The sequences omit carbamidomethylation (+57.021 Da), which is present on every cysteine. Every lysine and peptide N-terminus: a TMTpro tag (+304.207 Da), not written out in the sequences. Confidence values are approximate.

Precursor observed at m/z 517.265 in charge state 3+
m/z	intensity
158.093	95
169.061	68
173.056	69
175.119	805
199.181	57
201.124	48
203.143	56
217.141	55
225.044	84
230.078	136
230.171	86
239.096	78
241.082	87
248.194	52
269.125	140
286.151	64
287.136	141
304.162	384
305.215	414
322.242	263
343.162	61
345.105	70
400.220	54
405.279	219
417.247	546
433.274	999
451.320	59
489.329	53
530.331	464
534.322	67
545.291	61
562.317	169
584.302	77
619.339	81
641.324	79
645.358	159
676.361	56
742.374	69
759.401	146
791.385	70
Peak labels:
b1	433.27
y1	175.12
y3	417.25
y4	530.33
intact tag	305.22
y2	304.16
a1	405.28
b2	562.32
y5	645.36
y6	759.40
y2-17	287.14
internal DN	230.08
y1-17	158.09
b3	619.34
b5	791.39
internal DND	345.11
internal GD	173.06
y6-17	742.37
a2	534.32
y2-18	286.15
b2-17	545.29
internal NDL	343.16
b4	676.36
y3-17	400.22
Peptide call: QEGGDNDLIER - 0.99
Modified residues: only the fixed ones; Calculated monoisotopic mass: 1548.7705 Da; Share of listed intensity explained: 80%; Backbone bonds with an ion: 10 of 10; From protein: Adenylosuccinate lyase (Adsl, A6HSY1); Position in protein: 416-426; Observed mass: 1548.773 Da

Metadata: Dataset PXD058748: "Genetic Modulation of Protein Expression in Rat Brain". Sample origin: Rattus norvegicus. Sample details: material: whole brain. Proteolysis: trypsin. Tandem mass spectra were obtained on Orbitrap Fusion by means of HCD fragmentation.